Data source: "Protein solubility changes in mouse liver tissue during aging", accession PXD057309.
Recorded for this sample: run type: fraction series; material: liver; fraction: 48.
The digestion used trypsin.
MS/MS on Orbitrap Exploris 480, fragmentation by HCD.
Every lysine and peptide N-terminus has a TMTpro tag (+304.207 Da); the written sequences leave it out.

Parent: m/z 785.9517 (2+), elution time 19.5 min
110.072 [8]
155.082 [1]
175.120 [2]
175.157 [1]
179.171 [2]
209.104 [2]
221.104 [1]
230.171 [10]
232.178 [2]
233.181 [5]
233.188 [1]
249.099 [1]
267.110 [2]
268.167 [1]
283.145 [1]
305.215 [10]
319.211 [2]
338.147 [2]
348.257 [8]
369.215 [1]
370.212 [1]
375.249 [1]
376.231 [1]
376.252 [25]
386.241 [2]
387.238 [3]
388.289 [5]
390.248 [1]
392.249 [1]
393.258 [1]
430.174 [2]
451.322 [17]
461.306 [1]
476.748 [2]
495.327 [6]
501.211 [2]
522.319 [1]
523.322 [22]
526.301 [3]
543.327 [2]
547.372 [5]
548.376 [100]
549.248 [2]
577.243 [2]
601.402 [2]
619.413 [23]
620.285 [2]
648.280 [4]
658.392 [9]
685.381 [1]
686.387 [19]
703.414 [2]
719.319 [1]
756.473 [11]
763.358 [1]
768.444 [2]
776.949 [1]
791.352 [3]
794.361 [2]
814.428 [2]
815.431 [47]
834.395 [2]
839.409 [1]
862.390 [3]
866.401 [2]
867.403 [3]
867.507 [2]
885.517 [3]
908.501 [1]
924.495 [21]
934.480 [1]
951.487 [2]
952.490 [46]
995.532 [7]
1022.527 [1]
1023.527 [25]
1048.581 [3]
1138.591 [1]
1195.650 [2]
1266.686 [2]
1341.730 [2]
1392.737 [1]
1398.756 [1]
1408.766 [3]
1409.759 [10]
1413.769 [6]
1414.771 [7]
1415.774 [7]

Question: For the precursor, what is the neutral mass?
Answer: By the relation M = (m/z − 1.00728) × 2, M is 1569.889 Da.

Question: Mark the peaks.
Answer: 451.32 [y1 +K], 548.38 [y2 +P], 619.41 [y3 +A], 756.47 [y4 +H], 885.52 [y5 +E], 1048.58 [y6 +Y], 1195.65 [y7 +F], 376.25 [b1 +A], 523.32 [b2 +F], 686.39 [b3 +Y], 815.43 [b4 +E], 952.49 [b5 +H], 476.75 [b5++], 1023.53 [b6 +A], 601.40 [y3-H2O], 867.51 [y5-H2O], 934.48 [b5-H2O], 348.26 [a1], 495.33 [a2], 658.39 [a3], 924.50 [a5], 995.53 [a6], 776.95 [precursor-H2O++], 209.10 [internal HA], 249.10 [internal EH-H2O], 267.11 [internal EH], 338.15 [internal EHA], 430.17 [internal YEH], 501.21 [internal YEHA], 577.24 [internal FYEH], 110.07 [H immonium], 305.22 [whole tag]

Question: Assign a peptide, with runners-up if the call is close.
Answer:
#1 AFYEHAPK (0.99)

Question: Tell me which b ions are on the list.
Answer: b1, b2, b3, b4, b5 and b6.

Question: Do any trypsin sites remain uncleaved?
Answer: Zero missed sites.